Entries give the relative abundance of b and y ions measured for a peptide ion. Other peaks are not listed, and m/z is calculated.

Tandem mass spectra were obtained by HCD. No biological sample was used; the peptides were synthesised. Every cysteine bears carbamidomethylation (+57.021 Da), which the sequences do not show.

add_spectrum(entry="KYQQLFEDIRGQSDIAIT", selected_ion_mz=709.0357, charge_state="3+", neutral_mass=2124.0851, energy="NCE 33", peaks=[(854.918, 100.0, "b14++"), (946.979, 51.0, "b16++"), (911.460, 33.0, "b15++"), (120.066, 26.0, "y1+"), (233.150, 18.0, "y2+"), (661.367, 10.0, "b5+"), (1052.505, 6.0, "b8+"), (292.166, 4.0, "b2+"), (548.283, 4.0, "b4+"), (753.889, 4.0, "b12++"), (808.435, 3.0, "b6+"), (1003.521, 3.0, "b17++"), (797.405, 2.0, "b13++"), (937.478, 2.0, "b7+"), (659.336, 1.0, "y12++"), (789.412, 1.0, "y14++")])

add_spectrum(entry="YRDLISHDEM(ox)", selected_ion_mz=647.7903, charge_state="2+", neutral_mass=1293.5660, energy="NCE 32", peaks=[(500.746, 100.0, "b8++"), (565.267, 49.0, "b9++"), (661.367, 42.0, "b5+"), (748.399, 41.0, "b6+"), (166.053, 23.0, "y1+"), (885.458, 19.0, "b7+"), (1000.485, 17.0, "b8+"), (548.283, 14.0, "b4+"), (443.233, 13.0, "b7++"), (634.214, 13.0, "y5+"), (435.199, 12.0, "b3+"), (547.182, 11.0, "y4+"), (410.123, 7.0, "y3+"), (320.172, 6.0, "b2+"), (295.096, 5.0, "y2+"), (975.409, 3.0, "y8+"), (747.298, 2.0, "y6+"), (1129.527, 2.0, "b9+")])

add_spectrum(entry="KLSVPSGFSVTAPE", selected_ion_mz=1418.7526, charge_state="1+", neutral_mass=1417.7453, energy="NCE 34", peaks=[(1174.647, 100.0, "b12+"), (991.473, 56.0, "y10+"), (1002.562, 53.0, "b10+"), (816.461, 39.0, "b8+"), (428.287, 32.0, "b4+"), (1103.609, 32.0, "b11+"), (903.493, 31.0, "b9+"), (245.113, 27.0, "y2+"), (612.372, 10.0, "b6+"), (669.393, 8.0, "b7+"), (242.186, 5.0, "b2+"), (329.218, 4.0, "b3+"), (1090.542, 4.0, "y11+"), (1271.699, 4.0, "b13+"), (316.150, 3.0, "y3+"), (417.198, 3.0, "y4+"), (525.340, 3.0, "b5+"), (516.266, 2.0, "y5+")])

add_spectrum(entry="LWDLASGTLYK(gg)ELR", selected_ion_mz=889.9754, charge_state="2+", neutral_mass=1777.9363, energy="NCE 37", peaks=[(415.198, 100.0, "b3+"), (1180.632, 98.0, "y9+"), (1251.669, 71.0, "y10+"), (1093.600, 49.0, "y8+"), (1479.780, 44.0, "y12+"), (300.171, 38.0, "b2+"), (1364.753, 28.0, "y11+"), (175.119, 23.0, "y1+"), (288.203, 21.0, "y2+"), (1036.579, 19.0, "y7+"), (822.447, 17.0, "y5+"), (935.531, 16.0, "y6+"), (659.383, 15.0, "y4+"), (417.246, 12.0, "y3+")])

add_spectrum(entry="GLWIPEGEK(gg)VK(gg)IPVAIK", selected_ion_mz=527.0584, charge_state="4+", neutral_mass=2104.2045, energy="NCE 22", peaks=[(818.475, 100.0, "y13++"), (545.986, 48.0, "y13+++"), (527.355, 34.0, "y5+"), (583.680, 23.0, "y14+++"), (645.707, 18.0, "y15+++"), (171.113, 15.0, "b2+"), (357.192, 12.0, "b3+"), (264.181, 10.0, "y5++"), (526.959, 10.0, "b12+++"), (470.276, 9.0, "b4+"), (705.427, 6.0, "y11++"), (331.234, 3.0, "y3+"), (441.792, 2.0, "y7++"), (491.326, 2.0, "y8++"), (733.394, 2.0, "b11++"), (769.949, 2.0, "y12++"), (789.936, 2.0, "b12++"), (875.017, 2.0, "y14++"), (147.113, 1.0, "y1+")])

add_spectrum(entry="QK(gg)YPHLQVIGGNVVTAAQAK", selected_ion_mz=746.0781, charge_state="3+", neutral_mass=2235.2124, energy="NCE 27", peaks=[(1015.553, 100.0, "y11+"), (688.399, 83.0, "y7+"), (589.330, 52.0, "y6+"), (1128.637, 51.0, "y12+"), (554.799, 33.0, "b8++"), (505.264, 32.0, "b7++"), (933.515, 22.0, "y18++"), (958.532, 22.0, "y10+"), (725.383, 17.0, "b12++"), (774.918, 16.0, "b13++"), (1227.706, 16.0, "y13+"), (851.984, 15.0, "y17++"), (611.341, 13.0, "b9++"), (147.113, 12.0, "y1+"), (488.283, 12.0, "y5+"), (881.463, 12.0, "b6+"), (787.467, 11.0, "y8+"), (441.235, 9.0, "b6++"), (803.457, 9.0, "y16++"), (218.150, 8.0, "y2+"), (417.246, 8.0, "y4+"), (534.267, 8.0, "b3+")])

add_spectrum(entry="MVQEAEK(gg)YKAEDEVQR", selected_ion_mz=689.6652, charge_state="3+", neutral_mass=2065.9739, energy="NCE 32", peaks=[(846.395, 100.0, "y7+"), (854.910, 73.0, "y13++"), (790.389, 72.0, "y12++"), (918.940, 65.0, "y14++"), (974.490, 48.0, "y8+"), (1137.553, 45.0, "y9+"), (690.349, 37.0, "y10++"), (231.116, 33.0, "b2+"), (531.289, 28.0, "y4+"), (754.871, 28.0, "y11++"), (968.474, 28.0, "y15++"), (775.358, 27.0, "y6+"), (646.315, 25.0, "y5+"), (175.119, 15.0, "y1+"), (402.246, 15.0, "y3+"), (359.175, 14.0, "b3+"), (833.375, 13.0, "b13++"), (569.280, 12.0, "y9++"), (1379.691, 10.0, "y10+"), (303.178, 6.0, "y2+"), (487.749, 6.0, "y8++")])